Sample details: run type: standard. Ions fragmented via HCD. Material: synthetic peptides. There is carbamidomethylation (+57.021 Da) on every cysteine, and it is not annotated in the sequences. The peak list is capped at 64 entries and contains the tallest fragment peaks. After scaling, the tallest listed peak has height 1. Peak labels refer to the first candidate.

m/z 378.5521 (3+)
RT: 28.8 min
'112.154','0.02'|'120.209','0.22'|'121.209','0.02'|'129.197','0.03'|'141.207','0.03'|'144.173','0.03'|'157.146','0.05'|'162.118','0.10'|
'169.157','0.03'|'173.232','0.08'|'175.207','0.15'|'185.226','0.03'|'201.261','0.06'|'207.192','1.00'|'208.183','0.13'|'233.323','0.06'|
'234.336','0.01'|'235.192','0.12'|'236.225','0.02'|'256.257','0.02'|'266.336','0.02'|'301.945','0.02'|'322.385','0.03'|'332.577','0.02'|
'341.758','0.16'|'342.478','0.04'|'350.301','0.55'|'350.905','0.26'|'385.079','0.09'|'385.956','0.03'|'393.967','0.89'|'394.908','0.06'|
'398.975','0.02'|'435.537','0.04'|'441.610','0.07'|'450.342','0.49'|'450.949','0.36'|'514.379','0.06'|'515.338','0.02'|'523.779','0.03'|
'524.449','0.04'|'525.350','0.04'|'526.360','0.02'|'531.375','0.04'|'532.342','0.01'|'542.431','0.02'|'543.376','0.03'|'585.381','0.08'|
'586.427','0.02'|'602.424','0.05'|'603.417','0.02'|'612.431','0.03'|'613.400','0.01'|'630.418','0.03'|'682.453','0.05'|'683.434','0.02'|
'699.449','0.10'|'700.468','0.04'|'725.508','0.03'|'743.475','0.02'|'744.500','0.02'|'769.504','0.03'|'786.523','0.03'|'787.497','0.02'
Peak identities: none
Leading candidate: SFISPASIRR, 60%; else something else, 40%
Precursor neutral mass: 1132.634 Da